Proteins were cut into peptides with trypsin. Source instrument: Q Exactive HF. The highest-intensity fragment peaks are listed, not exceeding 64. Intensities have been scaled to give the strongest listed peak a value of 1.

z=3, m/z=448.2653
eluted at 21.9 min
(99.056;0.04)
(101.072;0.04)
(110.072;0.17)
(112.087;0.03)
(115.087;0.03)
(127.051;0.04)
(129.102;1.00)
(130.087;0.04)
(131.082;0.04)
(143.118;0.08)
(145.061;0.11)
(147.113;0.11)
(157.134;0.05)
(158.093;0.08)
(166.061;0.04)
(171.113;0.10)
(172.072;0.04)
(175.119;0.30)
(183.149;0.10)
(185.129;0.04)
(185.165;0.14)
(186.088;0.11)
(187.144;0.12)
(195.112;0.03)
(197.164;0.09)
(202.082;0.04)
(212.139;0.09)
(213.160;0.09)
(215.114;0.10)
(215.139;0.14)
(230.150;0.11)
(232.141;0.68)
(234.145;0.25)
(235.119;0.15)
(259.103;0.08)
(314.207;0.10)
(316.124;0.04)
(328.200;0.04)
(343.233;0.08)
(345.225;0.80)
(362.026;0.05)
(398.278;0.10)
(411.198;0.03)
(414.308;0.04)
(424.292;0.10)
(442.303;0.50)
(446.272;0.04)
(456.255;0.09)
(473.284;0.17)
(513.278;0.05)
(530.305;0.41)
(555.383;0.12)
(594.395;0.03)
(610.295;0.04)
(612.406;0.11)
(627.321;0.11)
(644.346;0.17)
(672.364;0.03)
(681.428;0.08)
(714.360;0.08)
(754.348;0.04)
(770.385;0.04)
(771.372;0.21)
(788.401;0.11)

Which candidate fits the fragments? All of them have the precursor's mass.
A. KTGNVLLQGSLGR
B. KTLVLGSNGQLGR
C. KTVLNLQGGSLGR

Option B. The b and y ions that match come to 4 for A, 12 for B and 5 for C.

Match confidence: almost certain, 99%
Fragment matches: 101.07 is imm(Q); 112.09 is imm(R-NH3); 127.05 is GS-H2O internal; 143.12 is LG-CO internal; 145.06 is GS internal; 158.09 is y1-NH3; 171.11 is LG internal; 172.07 is NG internal; 175.12 is y1; 185.17 is LV-CO internal; 186.09 is GQ internal; 187.14 is TL-CO internal; 202.08 is SN internal; 212.14 is b2-H2O; 213.16 is LV internal; 215.11 is y2-NH3; 215.14 is TL internal; 230.15 is b2; 232.14 is y2; 259.10 is GSN internal; 314.21 is TLV internal; 316.12 is GSNG internal; 328.20 is y3-NH3; 343.23 is b3; 345.23 is y3; 414.31 is a4; 424.29 is b4-H2O; 442.30 is b4; 456.26 is y4-NH3; 473.28 is y4; 513.28 is y5-NH3; 530.31 is y5; 555.38 is b5; 594.40 is b6-H2O; 612.41 is b6; 627.32 is y6-NH3; 644.35 is y6; 681.43 is b7-H2O; 714.36 is y7-NH3; 770.39 is y8-H2O; 771.37 is y8-NH3; 788.40 is y8